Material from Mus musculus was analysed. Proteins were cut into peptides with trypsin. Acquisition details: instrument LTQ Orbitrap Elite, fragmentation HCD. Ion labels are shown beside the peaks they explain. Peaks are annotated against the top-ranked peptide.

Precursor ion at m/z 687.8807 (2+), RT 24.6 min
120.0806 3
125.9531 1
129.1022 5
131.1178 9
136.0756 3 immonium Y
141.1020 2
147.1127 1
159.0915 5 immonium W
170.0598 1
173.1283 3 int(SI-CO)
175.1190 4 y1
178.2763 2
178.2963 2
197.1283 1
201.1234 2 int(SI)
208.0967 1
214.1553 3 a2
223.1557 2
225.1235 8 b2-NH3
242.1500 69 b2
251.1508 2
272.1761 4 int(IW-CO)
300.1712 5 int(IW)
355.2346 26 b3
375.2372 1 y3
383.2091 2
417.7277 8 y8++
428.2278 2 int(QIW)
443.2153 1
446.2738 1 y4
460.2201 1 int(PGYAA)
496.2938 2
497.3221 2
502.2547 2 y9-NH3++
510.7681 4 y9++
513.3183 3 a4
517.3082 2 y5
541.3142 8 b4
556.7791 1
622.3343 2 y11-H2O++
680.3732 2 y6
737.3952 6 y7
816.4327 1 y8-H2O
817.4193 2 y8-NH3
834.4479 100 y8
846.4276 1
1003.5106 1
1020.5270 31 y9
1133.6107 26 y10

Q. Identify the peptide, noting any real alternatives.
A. LQIWPGYAASIR
Confidence in the match: confident

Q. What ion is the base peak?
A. That's y8 at m/z 834.4479, in other words the last 8 residues (PGYAASIR), charge 1+.

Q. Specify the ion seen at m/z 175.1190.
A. The peak at m/z 175.1190 is assigned to y1, which represents the last residue (R), charge 1+.

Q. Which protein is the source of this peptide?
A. Piwi-like protein 2 (Piwil2, Q8CDG1), residues 355 to 366.